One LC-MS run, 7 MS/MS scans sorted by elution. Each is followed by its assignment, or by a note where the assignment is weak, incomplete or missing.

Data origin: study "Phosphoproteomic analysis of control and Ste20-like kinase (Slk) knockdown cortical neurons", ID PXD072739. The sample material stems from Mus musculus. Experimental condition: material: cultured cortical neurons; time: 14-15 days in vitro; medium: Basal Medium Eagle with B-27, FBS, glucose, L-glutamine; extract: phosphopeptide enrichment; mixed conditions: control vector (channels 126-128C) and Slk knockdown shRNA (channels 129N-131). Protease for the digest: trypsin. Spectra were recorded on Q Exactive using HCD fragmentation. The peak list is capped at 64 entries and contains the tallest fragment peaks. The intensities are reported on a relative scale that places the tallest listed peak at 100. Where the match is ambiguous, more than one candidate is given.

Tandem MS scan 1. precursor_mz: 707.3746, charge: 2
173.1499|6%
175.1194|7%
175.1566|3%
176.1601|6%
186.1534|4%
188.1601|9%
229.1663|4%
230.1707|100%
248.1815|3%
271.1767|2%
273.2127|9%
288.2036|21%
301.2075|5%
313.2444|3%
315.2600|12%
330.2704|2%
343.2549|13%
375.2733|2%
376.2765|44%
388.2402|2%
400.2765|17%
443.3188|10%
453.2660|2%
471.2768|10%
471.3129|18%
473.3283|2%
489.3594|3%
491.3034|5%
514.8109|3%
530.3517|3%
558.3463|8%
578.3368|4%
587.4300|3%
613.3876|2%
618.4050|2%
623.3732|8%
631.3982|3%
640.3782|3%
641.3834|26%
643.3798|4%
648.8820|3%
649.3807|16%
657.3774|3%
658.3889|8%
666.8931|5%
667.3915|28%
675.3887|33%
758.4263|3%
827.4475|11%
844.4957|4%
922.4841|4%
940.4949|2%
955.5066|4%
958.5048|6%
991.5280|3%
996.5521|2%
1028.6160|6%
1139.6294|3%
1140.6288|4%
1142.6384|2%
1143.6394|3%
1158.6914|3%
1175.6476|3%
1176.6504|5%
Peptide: [+229.1629]-LGAST[+79.9663]PSDK[+229.1629] [almost certain, 99%]
Peak annotations:
230.1707,intact tag
315.2600,a1
343.2549,b1
376.2765,y1
400.2765,b2
443.3188,a3
471.3129,b3
491.3034,y2
530.3517,a4
558.3463,b4
578.3368,y3
641.3834,b5-H3PO4
657.3774,y4-H2O
658.3889,parent-H3PO4 2+
675.3887,y4
758.4263,y5-H3PO4
940.4949,b8-H3PO4

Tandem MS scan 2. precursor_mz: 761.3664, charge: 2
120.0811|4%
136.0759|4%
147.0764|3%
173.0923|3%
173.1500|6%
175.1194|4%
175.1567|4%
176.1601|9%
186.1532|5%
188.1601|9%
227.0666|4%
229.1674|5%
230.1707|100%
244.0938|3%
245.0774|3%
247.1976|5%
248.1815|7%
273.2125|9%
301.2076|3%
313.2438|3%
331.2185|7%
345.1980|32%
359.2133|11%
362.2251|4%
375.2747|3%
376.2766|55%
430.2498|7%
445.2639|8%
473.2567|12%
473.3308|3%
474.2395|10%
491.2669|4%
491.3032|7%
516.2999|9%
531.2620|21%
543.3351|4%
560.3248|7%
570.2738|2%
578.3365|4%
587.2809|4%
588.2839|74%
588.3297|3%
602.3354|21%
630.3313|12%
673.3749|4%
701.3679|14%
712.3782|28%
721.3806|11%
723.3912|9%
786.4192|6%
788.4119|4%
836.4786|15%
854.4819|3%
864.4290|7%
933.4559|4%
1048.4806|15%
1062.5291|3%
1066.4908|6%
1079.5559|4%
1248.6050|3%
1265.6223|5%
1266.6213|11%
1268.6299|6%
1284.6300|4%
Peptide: [+229.1629]-DQDLYS[+79.9663]DK[+229.1629] [almost certain, 99%]
Peak annotations:
136.0759,immonium Y
230.1707,intact tag
244.0938,QD internal
345.1980,b1
376.2766,y1
445.2639,a2
473.2567,b2
491.3032,y2
560.3248,y3-H3PO4
570.2738,b3-H2O
588.2839,b3
673.3749,a4
701.3679,b4
712.3782,parent-H3PO4 2+
723.3912,y4-H3PO4
836.4786,y5-H3PO4
864.4290,b5
933.4559,b6-H3PO4
1048.4806,b7-H3PO4
1079.5559,y7-H3PO4

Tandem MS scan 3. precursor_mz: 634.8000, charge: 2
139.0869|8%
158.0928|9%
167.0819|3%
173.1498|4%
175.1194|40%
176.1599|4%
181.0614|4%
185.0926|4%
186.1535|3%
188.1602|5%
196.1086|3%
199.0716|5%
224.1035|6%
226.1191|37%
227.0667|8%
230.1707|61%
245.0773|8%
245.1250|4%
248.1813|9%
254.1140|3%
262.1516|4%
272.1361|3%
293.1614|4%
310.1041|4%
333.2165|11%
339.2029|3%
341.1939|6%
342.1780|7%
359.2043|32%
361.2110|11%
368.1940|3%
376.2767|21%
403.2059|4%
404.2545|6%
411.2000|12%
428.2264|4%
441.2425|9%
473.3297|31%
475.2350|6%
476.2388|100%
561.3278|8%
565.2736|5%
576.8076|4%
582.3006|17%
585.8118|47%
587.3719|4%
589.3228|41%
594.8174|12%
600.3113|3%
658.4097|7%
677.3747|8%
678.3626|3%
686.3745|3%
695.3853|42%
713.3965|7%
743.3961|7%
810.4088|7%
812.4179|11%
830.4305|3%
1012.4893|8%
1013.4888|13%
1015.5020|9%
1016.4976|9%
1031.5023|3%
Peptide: [+229.1629]-MDLPGS[+79.9663]PSR [almost certain, 99%]
Peak annotations:
158.0928,y1-NH3
167.0819,PS-H2O internal
175.1194,y1
185.0926,PS internal
230.1707,intact tag
245.1250,y2-NH3
262.1516,y2
333.2165,a1
341.1939,y3-H2O
342.1780,y3-NH3
359.2043,y3
361.2110,b1
428.2264,y4-H3PO4
476.2388,b2
561.3278,a3
582.3006,y6-H3PO4
585.8118,parent-H3PO4 2+
589.3228,b3
686.3745,b4
695.3853,y7-H3PO4
743.3961,b5
810.4088,y8-H3PO4
812.4179,b6-H3PO4

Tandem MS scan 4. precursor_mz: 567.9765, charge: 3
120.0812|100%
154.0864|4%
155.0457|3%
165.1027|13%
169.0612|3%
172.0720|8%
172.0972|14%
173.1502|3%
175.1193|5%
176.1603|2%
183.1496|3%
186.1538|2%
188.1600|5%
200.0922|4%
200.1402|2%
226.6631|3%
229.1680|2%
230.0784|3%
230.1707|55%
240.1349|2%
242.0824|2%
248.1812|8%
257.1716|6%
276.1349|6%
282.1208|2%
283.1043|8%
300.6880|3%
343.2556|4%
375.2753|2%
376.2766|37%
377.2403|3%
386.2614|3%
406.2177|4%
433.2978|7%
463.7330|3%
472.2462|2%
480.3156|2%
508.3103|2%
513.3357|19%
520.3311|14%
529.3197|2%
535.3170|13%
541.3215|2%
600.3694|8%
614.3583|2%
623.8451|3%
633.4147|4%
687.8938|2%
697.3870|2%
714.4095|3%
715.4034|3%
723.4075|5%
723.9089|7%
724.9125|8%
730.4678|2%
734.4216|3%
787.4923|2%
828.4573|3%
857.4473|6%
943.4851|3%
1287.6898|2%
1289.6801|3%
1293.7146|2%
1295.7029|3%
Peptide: [+229.1629]-FGGSRT[+79.9663]GPLSGK[+229.1629] [highly likely, 85%]; or [+229.1629]-FGGS[+79.9663]RTGPLSGK[+229.1629] [less likely, 10%]
Too few site-determining ions to place the modification firmly.
Peak annotations for the first candidate:
120.0812,immonium F
230.1707,intact tag
376.2766,y1
377.2403,b1
433.2978,y2
520.3311,y3
535.3170,parent-H3PO4 3+
614.3583,y11-H3PO4 2+
633.4147,y4
730.4678,y5
734.4216,b5
787.4923,y6

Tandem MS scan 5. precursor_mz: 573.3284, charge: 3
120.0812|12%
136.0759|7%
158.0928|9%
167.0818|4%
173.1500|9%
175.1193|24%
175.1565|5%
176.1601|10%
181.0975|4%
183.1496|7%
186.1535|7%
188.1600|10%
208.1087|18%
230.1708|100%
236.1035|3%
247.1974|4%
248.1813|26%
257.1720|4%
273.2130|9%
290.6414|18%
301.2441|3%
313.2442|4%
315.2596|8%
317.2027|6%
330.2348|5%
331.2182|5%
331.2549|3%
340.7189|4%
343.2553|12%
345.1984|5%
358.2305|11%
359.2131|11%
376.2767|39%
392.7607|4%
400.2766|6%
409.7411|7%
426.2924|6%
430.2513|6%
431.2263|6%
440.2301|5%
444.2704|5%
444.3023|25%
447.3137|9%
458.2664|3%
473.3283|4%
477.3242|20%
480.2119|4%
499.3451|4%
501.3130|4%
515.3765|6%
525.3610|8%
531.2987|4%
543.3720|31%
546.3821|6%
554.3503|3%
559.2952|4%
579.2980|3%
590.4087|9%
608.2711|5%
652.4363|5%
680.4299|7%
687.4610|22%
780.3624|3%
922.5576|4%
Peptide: [+229.1629]-ITVHSS[+79.9663]PPLTK[+229.1629] [more likely than not, 65%]; or [+229.1629]-ITVHS[+79.9663]SPPLTK[+229.1629] [less likely, 30%]
Too few site-determining ions to place the modification firmly.
Peak annotations for the first candidate:
230.1708,intact tag
315.2596,a1
340.7189,b4 2+
343.2553,b1
376.2767,y1
392.7607,y5 2+
426.2924,b2-H2O
444.3023,b2
477.3242,y2
515.3765,a3
525.3610,b3-H2O
543.3720,b3
579.2980,y8-H2O 2+
590.4087,y3
652.4363,a4
680.4299,b4
687.4610,y4

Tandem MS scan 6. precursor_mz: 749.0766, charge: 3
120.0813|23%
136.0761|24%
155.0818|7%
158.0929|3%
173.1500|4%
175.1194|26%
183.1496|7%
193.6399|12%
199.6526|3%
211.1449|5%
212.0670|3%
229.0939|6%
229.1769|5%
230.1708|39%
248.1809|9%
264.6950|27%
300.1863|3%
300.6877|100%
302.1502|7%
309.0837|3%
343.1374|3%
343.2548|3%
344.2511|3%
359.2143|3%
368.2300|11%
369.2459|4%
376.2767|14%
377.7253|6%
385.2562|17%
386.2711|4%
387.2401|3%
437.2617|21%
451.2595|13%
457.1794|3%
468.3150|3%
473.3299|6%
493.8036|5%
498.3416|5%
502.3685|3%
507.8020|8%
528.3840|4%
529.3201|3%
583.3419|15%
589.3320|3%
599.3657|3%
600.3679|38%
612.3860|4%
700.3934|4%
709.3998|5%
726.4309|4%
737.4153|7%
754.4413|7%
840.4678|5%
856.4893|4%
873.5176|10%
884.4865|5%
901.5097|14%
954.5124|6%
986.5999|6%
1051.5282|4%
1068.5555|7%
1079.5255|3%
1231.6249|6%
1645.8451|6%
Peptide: [+229.1629]-RVDPGFIYNNNNNLPLR [almost certain, 99%]
Peak annotations:
120.0813,immonium F
136.0761,immonium Y
155.0818,PG internal
158.0929,y1-NH3
175.1194,y1
183.1496,LP-CO internal
193.6399,b1 2+
211.1449,LP internal
229.0939,NN internal
230.1708,intact tag
300.6877,b3 2+
302.1502,PGF internal
343.1374,NNN internal
368.2300,y3-NH3
377.7253,b5 2+
385.2562,y3
386.2711,b1
451.2595,b6 2+
457.1794,NNNN internal
468.3150,b2-NH3
498.3416,y4
507.8020,b7 2+
583.3419,b3-NH3
589.3320,b8 2+
600.3679,b3
612.3860,y5
709.3998,y6-NH3
726.4309,y6
737.4153,b5-NH3
754.4413,b5
840.4678,y7
873.5176,a6
884.4865,b6-NH3
901.5097,b6
954.5124,y8
1051.5282,y9-NH3
1068.5555,y9
1231.6249,y10
1645.8451,y14

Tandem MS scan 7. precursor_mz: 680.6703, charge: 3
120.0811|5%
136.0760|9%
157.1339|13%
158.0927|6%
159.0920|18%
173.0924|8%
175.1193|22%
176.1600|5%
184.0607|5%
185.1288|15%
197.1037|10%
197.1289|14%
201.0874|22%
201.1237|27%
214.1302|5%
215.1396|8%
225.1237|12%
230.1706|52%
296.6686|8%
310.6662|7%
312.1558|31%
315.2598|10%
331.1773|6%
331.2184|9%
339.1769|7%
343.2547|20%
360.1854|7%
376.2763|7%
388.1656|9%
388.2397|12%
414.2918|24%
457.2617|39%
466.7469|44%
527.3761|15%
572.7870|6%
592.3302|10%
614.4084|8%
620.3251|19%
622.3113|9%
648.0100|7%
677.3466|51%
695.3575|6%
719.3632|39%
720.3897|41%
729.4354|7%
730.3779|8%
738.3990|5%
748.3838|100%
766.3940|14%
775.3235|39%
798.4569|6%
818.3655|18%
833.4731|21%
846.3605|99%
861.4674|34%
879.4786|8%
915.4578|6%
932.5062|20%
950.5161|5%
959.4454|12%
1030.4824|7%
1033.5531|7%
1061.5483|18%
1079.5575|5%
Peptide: [+229.1629]-LALSDS[+79.9663]PDGRPGGFWR [almost certain, 99%]
Peak annotations:
120.0811,immonium F
158.0927,y1-NH3
159.0920,immonium W
175.1193,y1
230.1706,intact tag
315.2598,a1
343.2547,b1
360.1854,y6 2+
414.2918,b2
466.7469,y8 2+
527.3761,b3
572.7870,y10 2+
614.4084,b4
622.3113,y5
648.0100,parent-H3PO4 3+
719.3632,y6
729.4354,b5
798.4569,b6-H3PO4
915.4578,y8-NH3
1030.4824,y9-NH3